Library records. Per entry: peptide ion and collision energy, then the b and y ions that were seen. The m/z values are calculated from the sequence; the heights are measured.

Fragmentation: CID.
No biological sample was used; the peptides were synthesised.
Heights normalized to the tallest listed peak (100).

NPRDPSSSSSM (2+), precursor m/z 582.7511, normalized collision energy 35
1. 212.103 [6] = b2
2. 237.090 [40] = y2
3. 324.122 [30] = y3
4. 334.162 [2] = b6(2+)
5. 368.204 [25] = b3
6. 411.154 [12] = y4
7. 421.194 [7] = b8(2+)
8. 464.710 [29] = b9(2+)
9. 477.203 [9] = y9(2+)
10. 483.231 [80] = b4
11. 498.186 [25] = y5
12. 508.226 [100] = b10(2+)
13. 525.730 [82] = y10(2+)
14. 585.218 [1] = y6
15. 667.316 [31] = b6
16. 682.271 [38] = y7
17. 754.348 [37] = b7
18. 797.298 [47] = y8
19. 841.380 [60] = b8
20. 928.412 [49] = b9
21. 953.399 [16] = y9
22. 1015.444 [20] = b10
23. 1050.452 [4] = y10

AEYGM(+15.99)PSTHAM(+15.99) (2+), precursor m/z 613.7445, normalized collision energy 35
1. 201.087 [4] = b2
2. 237.090 [2] = y2
3. 330.145 [1] = y6(2+)
4. 364.150 [7] = b3
5. 374.149 [3] = y3
6. 403.662 [3] = y7(2+)
7. 421.172 [4] = b4
8. 432.173 [1] = y8(2+)
9. 475.197 [5] = y4
10. 495.703 [2] = b9(2+)
11. 513.705 [95] = y9(2+)
12. 531.221 [5] = b10(2+)
13. 562.229 [2] = y5
14. 568.207 [47] = b5
15. 578.226 [4] = y10(2+)
16. 659.282 [100] = y6
17. 665.260 [1] = b6
18. 752.292 [1] = b7
19. 806.317 [8] = y7
20. 853.340 [1] = b8
21. 863.339 [23] = y8
22. 990.399 [3] = b9
23. 1026.402 [10] = y9
24. 1061.436 [7] = b10

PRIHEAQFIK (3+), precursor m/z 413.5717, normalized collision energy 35
1. 127.584 [1] = b2(2+)
2. 147.113 [30] = y1
3. 204.136 [1] = y3(2+)
4. 252.656 [62] = b4(2+)
5. 254.161 [12] = b2
6. 260.197 [13] = y2
7. 303.684 [28] = y5(2+)
8. 317.177 [74] = b5(2+)
9. 352.696 [51] = b6(2+)
10. 367.245 [4] = b3
11. 368.205 [3] = y6(2+)
12. 416.725 [19] = b7(2+)
13. 436.735 [5] = y7(2+)
14. 490.259 [100] = b8(2+)
15. 493.277 [5] = y8(2+)
16. 504.304 [61] = b4
17. 535.324 [23] = y4
18. 546.801 [61] = b9(2+)
19. 571.327 [9] = y9(2+)
20. 606.361 [52] = y5
21. 633.347 [5] = b5
22. 704.384 [7] = b6
23. 735.404 [31] = y6
24. 832.442 [7] = b7
25. 872.462 [1] = y7
26. 979.511 [6] = b8
27. 985.547 [1] = y8

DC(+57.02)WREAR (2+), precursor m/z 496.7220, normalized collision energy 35
1. 175.119 [4] = y1
2. 246.156 [21] = y2
3. 266.154 [1] = y4(2+)
4. 276.065 [1] = b2
5. 359.193 [2] = y5(2+)
6. 374.148 [1] = b5(2+)
7. 375.199 [2] = y3
8. 409.666 [1] = b6(2+)
9. 439.208 [100] = y6(2+)
10. 462.144 [1] = b3
11. 531.300 [1] = y4
12. 618.245 [3] = b4
13. 717.379 [1] = y5
14. 747.288 [19] = b5
15. 818.325 [4] = b6
16. 877.410 [1] = y6

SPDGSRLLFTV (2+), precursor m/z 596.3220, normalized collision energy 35
1. 185.092 [1] = b2
2. 219.134 [25] = y2
3. 300.119 [4] = b3
4. 357.140 [2] = b4
5. 357.182 [2] = b7(2+)
6. 366.202 [20] = y3
7. 413.725 [3] = b8(2+)
8. 418.255 [1] = y7(2+)
9. 444.173 [6] = b5
10. 479.286 [8] = y4
11. 487.259 [17] = b9(2+)
12. 504.280 [2] = y9(2+)
13. 537.783 [100] = b10(2+)
14. 552.806 [10] = y10(2+)
15. 600.274 [1] = b6
16. 713.358 [10] = b7
17. 748.472 [3] = y6
18. 826.442 [62] = b8
19. 835.504 [3] = y7
20. 892.525 [7] = y8
21. 973.510 [52] = b9
22. 1007.552 [6] = y9
23. 1074.558 [5] = b10

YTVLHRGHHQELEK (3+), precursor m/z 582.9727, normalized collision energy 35
1. 195.123 [1] = y3(2+)
2. 265.118 [6] = b2
3. 276.155 [1] = y2
4. 323.674 [1] = y5(2+)
5. 364.187 [2] = b3
6. 385.719 [1] = b6(2+)
7. 389.239 [5] = y3
8. 392.203 [6] = y6(2+)
9. 414.230 [1] = b7(2+)
10. 460.733 [3] = y7(2+)
11. 477.271 [2] = b4
12. 482.759 [7] = b8(2+)
13. 489.244 [4] = y8(2+)
14. 518.282 [3] = y4
15. 551.289 [8] = b9(2+)
16. 614.330 [3] = b5
17. 615.318 [6] = b10(2+)
18. 635.824 [47] = y10(2+)
19. 646.341 [6] = y5
20. 679.839 [20] = b11(2+)
21. 692.366 [67] = y11(2+)
22. 736.381 [15] = b12(2+)
23. 741.900 [100] = y12(2+)
24. 770.431 [3] = b6
25. 783.400 [14] = y6
26. 792.424 [32] = y13(2+)
27. 800.903 [59] = b13(2+)
28. 827.452 [1] = b7
29. 920.458 [1] = y7
30. 964.511 [6] = b8
31. 977.480 [2] = y8
32. 1101.570 [1] = b9
33. 1133.581 [1] = y9
34. 1229.629 [1] = b10
35. 1270.640 [1] = y10
36. 1358.671 [1] = b11
37. 1471.755 [1] = b12

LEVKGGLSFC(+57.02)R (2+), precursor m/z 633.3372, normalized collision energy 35
1. 243.134 [17] = b2
2. 264.163 [1] = b5(2+)
3. 335.150 [1] = y2
4. 342.202 [7] = b3
5. 349.216 [1] = b7(2+)
6. 370.181 [1] = y6(2+)
7. 462.740 [25] = y8(2+)
8. 466.266 [2] = b9(2+)
9. 470.297 [5] = b4
10. 482.218 [5] = y3
11. 512.274 [100] = y9(2+)
12. 527.319 [5] = b5
13. 546.281 [6] = b10(2+)
14. 569.250 [20] = y4
15. 576.795 [8] = y10(2+)
16. 584.340 [7] = b6
17. 682.334 [5] = y5
18. 697.424 [4] = b7
19. 739.356 [14] = y6
20. 784.456 [7] = b8
21. 796.377 [98] = y7
22. 924.472 [17] = y8
23. 931.525 [1] = b9
24. 1023.540 [10] = y9
25. 1091.555 [5] = b10
26. 1152.583 [1] = y10